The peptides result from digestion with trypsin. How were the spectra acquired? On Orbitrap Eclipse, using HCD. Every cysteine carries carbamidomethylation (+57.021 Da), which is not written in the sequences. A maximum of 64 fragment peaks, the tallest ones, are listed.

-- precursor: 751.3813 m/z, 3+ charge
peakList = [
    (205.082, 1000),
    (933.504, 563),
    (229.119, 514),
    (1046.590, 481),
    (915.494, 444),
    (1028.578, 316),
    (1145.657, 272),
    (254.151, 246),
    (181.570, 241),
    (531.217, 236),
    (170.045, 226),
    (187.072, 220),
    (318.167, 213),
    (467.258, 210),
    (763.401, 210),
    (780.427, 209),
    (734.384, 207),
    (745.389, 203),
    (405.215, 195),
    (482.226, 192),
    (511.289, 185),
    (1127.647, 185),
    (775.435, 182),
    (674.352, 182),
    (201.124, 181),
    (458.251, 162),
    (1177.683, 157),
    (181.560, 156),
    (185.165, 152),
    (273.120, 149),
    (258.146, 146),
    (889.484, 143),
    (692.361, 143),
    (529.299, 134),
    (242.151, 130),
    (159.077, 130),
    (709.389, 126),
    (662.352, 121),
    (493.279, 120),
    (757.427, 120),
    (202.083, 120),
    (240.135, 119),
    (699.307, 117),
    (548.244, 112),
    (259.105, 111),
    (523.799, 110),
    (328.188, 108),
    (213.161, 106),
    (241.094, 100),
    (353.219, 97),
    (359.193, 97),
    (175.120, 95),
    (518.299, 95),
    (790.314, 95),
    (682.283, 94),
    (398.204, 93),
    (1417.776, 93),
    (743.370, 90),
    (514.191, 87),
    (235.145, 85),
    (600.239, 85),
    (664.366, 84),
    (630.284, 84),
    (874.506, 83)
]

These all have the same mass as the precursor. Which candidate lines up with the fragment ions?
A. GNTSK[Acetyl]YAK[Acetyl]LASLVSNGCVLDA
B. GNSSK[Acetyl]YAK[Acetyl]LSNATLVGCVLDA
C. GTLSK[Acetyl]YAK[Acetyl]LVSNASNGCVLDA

Answer: C

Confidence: 90%
Fragment ions: {"y2 +DA": 205.082, "y3 +L": 318.167, "b2 +GT": 159.077, "b4 +LS": 359.193, "b5 +K[Acetyl]": 529.299, "b6 +Y": 692.361, "b7 +A": 763.401, "b8 +K[Acetyl]": 933.504, "b8(2+)": 467.258, "b9 +L": 1046.590, "b9(2+)": 523.799, "b10 +V": 1145.657, "b13 +SNA": 1417.776, "b13(2+)": 709.389, "y2-H2O": 187.072, "b3-H2O": 254.151, "b5-H2O": 511.289, "b6-H2O": 674.352, "b8-H2O": 915.494, "b8-H2O(2+)": 458.251, "b9-H2O": 1028.578, "b10-H2O": 1127.647, "a6": 664.366, "LV-CO internal": 185.165, "LS internal": 201.124, "SN internal": 202.083, "LV internal": 213.161, "LD internal": 229.119, "SK[Acetyl]-H2O internal": 240.135, "SNG-H2O internal": 241.094, "AK[Acetyl] internal": 242.151, "SK[Acetyl] internal": 258.146, "SNG internal": 259.105, "SNA internal": 273.120, "VLD internal": 328.188, "K[Acetyl]YA internal": 405.215, "YAK[Acetyl]L internal": 518.299}